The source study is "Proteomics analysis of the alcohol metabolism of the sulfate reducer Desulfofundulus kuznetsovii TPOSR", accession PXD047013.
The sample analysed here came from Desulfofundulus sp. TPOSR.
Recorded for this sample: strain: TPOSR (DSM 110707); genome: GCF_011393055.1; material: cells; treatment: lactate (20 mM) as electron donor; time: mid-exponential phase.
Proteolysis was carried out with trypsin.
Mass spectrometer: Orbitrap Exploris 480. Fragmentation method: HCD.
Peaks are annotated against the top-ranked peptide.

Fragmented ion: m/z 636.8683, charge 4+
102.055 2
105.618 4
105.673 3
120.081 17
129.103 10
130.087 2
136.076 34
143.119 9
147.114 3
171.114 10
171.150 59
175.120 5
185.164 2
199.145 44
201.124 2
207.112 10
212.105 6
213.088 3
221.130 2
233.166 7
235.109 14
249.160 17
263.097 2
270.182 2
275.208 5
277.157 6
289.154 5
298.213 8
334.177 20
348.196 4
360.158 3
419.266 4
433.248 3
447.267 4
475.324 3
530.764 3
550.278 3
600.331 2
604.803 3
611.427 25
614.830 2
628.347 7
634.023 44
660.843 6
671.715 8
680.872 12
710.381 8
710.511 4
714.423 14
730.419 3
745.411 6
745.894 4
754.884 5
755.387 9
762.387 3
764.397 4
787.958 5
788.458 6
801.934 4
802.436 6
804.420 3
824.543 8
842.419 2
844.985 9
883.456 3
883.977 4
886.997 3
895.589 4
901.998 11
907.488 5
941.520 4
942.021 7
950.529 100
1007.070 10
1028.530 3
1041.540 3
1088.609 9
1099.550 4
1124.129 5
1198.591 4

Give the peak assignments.
- 147.114: y1 +K
- 275.208: y2 +K
- 475.324: y4 +TV
- 714.423: y12²⁺
- 787.958: y13²⁺ +F
- 844.985: y14²⁺ +N
- 901.998: y15²⁺ +N
- 950.529: y16²⁺ +P
- 634.023: y16³⁺
- 1007.070: y17²⁺ +L
- 671.715: y17³⁺
- 1088.609: y18²⁺ +Y
- 1124.129: y19²⁺ +A
- 199.145: b2 +VV
- 298.213: b3 +V
- 129.103: y1-H2O
- 130.087: y1-NH3
- 941.520: y16-H2O²⁺
- 942.021: y16-NH3²⁺
- 171.150: a2
- 143.119: internal VA-CO
- 171.114: internal VA
- 201.124: internal TV
- 207.112: internal AY-CO
- 212.105: internal PN
- 235.109: internal AY
- 249.160: internal YL-CO
- 270.182: internal VVA
- 277.157: internal YL
- 334.177: internal VAY
- 433.248: internal VVAY
- 102.055: Imm-E
- 120.081: Imm-F
- 136.076: Imm-Y
- 788.458: y13²⁺ 13C

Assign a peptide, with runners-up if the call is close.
{"VVVAYLPNNFPRFPEVVQTVKK": "99%"}